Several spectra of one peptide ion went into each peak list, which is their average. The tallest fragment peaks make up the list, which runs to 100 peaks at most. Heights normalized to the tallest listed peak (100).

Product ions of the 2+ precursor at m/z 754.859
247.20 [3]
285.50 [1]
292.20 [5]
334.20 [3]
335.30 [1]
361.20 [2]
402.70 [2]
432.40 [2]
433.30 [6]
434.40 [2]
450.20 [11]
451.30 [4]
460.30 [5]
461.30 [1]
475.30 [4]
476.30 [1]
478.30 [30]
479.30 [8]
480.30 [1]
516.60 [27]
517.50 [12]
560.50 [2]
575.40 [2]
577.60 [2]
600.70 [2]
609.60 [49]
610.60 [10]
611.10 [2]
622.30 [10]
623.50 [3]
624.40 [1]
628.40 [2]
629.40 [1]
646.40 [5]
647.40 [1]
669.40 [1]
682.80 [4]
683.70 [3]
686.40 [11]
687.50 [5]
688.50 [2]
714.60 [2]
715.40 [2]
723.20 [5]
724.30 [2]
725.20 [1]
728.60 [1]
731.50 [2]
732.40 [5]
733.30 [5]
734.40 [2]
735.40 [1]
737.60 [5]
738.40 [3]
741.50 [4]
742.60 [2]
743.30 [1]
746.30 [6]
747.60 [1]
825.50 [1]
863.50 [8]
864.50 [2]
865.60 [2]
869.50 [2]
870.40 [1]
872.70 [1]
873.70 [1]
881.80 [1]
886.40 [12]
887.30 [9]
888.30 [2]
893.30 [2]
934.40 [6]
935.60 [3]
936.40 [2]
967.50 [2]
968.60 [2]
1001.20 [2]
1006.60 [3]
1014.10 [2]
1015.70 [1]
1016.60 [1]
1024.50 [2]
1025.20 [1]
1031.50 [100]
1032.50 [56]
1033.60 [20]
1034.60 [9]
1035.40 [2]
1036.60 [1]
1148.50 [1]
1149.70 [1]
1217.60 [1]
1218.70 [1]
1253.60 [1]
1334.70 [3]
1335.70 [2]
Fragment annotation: 361.20 (y2 +WR) | 475.30 (y3 +N) | 622.30 (y4 +M(ox)) | 863.50 (y6 +LQ) | 432.40 (y6++) | 934.40 (y7 +A) | 1031.50 (y8 +P) | 516.60 (y8++) | 609.60 (y9++ +W) | 682.80 (y10++ +F) | 292.20 (b3 +SGF) | 478.30 (b4 +W) | 575.40 (b5 +P) | 646.40 (b6 +A) | 1334.70 (b11) | 732.40 (y5-H2O) | 733.30 (y5-NH3) | 460.30 (b4-H2O) | 741.50 (b7-H2O) | 450.20 (a4) | 1006.60 (a9) | 461.30 (b4-H2O iso1) | 476.30 (y3 iso1) | 479.30 (b4 iso1) | 647.40 (b6 iso1) | 734.40 (y5-NH3 iso1) | 742.60 (b7-H2O iso1) | 864.50 (y6 iso1) | 935.60 (y7 iso1) | 1032.50 (y8 iso1) | 1335.70 (b11 iso1)
Proposed peptide: SGFWPALQM(ox)NWR 99%
Bond coverage: 9 of 11 | Source protein: Peroxisomal membrane protein 2 (Pxmp2, Q07066) | Location: 145-156 | Taxon: Rattus norvegicus

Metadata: Sample: Rattus norvegicus. Fragmentation mode: CID. Fragment m/z values are accurate only to about 0.5.